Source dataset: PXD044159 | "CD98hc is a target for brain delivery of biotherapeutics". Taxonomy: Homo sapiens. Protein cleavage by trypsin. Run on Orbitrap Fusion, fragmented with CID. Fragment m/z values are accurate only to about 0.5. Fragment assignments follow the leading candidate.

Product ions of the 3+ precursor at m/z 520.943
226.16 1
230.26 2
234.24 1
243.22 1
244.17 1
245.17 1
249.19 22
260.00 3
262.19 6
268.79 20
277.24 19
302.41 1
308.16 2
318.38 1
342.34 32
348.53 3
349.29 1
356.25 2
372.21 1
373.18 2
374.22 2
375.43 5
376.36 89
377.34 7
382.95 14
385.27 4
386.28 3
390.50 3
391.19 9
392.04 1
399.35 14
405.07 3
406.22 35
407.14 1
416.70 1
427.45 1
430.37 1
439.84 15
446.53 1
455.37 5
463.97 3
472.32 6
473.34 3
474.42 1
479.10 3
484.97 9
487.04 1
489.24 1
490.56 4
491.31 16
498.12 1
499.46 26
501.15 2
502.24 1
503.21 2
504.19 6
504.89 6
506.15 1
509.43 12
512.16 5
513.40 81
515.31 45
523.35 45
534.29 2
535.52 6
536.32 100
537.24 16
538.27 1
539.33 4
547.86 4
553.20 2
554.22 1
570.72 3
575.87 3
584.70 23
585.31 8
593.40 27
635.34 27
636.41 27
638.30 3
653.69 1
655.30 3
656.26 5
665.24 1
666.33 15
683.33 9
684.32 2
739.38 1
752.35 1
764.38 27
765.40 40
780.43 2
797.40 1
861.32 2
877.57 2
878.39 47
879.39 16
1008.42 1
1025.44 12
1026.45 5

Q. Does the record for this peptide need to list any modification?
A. Yes (a TMT 6/10/11-plex tag on the N-terminus, carbamidomethylation on C7 and a TMT 6/10/11-plex tag on K8).

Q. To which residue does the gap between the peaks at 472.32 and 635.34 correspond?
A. gap=163.02; residue=tyrosine (Y); residue mass=163.06

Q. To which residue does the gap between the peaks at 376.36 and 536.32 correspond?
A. They sit 159.96 apart, and that matches cysteine (C) with carbamidomethylation (residue mass 160.03).

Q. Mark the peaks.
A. 376.36 is y1+ +K(tmt), 536.32 is y2+ +C(cam), 268.79 is y2++, 683.33 is y3+ +F, 342.34 is y3++, 399.35 is y4++ +N, 463.97 is y5++ +E, 472.32 is b2+ +(tmt)-EL, 635.34 is b3+ +Y, 764.38 is b4+ +E, 382.95 is b4++, 878.39 is b5+ +N, 439.84 is b5++, 1025.44 is b6+ +F, 513.40 is b6++, 593.40 is b7++ +C(cam), 666.33 is y3-NH3+, 504.19 is b6-H2O++, 515.31 is precursor-H2O+++, 377.34 is y1+ isotope, 473.34 is b2+ isotope, 537.24 is y2+ isotope, 684.32 is y3+ isotope, 879.39 is b5+ isotope, 1026.45 is b6+ isotope

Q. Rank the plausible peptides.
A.
- (tmt)-ELYENFC(cam)K(tmt): 99%

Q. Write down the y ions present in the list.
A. y1, y2, y3, y4 and y5.

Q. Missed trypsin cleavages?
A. No missed sites.